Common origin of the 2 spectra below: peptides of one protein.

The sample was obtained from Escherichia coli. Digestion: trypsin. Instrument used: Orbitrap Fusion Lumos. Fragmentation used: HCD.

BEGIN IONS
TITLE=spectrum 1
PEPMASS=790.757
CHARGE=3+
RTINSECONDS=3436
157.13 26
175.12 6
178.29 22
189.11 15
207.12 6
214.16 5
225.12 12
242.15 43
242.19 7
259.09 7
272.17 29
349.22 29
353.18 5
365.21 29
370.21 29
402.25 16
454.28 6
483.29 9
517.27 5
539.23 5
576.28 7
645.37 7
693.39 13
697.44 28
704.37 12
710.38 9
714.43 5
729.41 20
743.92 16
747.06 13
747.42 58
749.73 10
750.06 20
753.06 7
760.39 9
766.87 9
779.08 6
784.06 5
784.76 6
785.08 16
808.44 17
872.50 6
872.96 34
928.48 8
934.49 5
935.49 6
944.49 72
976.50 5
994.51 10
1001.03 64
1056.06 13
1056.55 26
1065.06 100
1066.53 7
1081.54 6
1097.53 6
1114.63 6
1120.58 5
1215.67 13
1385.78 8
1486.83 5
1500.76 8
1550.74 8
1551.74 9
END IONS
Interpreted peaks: 175.12 y1, 214.16 a2, 225.12 b2-NH3, 242.15 b2, 259.09 EE internal, 353.18 b3-NH3, 370.21 b3, 402.25 y3, 483.29 b4, 517.27 y4, 645.37 y5, 693.39 y12++, 710.38 y18+++, 743.92 y13++, 753.06 y19+++, 784.76 precursor-H2O+++, 785.08 precursor-NH3+++, 808.44 y14++, 872.50 y7, 872.96 y15++, 935.49 y16-H2O++, 944.49 y16++, 976.50 b17-NH3++, 1001.03 y17++, 1056.06 y18-H2O++, 1056.55 y18-NH3++, 1065.06 y18++, 1114.63 y9, 1120.58 y19-NH3++, 1215.67 y10, 1385.78 y12, 1486.83 y13
ID: LQQIE(me)EETGLTIEQVKDINR
Assignment confidence: probable

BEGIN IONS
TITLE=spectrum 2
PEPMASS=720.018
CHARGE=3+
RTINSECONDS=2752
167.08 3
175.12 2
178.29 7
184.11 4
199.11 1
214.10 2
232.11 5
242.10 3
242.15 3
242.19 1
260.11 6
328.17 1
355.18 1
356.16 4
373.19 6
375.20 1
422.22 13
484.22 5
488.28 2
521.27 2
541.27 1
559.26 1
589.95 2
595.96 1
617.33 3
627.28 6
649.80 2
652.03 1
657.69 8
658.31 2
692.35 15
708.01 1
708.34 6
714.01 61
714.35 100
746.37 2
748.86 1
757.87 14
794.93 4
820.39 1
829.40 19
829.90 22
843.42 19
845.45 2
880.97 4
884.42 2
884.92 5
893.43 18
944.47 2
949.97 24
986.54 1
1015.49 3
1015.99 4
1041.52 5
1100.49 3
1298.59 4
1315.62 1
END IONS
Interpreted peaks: 175.12 y1, 199.11 PT internal, 232.11 a2, 242.10 b2-H2O, 242.15 LQ internal, 260.11 b2, 355.18 b3-H2O, 356.16 b3-NH3, 373.19 b3, 375.20 y3, 422.22 y7++, 484.22 b4-NH3, 488.28 y4, 521.27 y9++, 559.26 b9++, 595.96 y15+++, 617.33 y5, 627.28 b5-NH3, 649.80 b11-NH3++, 658.31 b11++, 692.35 y12++, 714.01 precursor-H2O+++, 714.35 precursor-NH3+++, 746.37 y6, 748.86 y13-H2O++, 757.87 y13++, 820.39 y14-H2O++, 829.40 y14++, 829.90 y14++ iso1, 843.42 y7, 884.42 y15-H2O++, 884.92 y15-NH3++, 893.43 y15++, 944.47 y8, 949.97 y16++, 1015.49 y17++, 1015.99 y17++ iso1, 1041.52 y9, 1100.49 b9-NH3, 1298.59 b11-NH3, 1315.62 b11
ID: QMLQE(me)MGREPTPEELAER
Assignment confidence: probable

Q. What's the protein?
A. RNA polymerase sigma factor RpoD (rpoD, P00579).

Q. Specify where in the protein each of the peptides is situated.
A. LQQIEEETGLTIEQVKDINR (344-363), QMLQEMGREPTPEELAER (469-486).

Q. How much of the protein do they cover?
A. 38 of 613 residues (6%).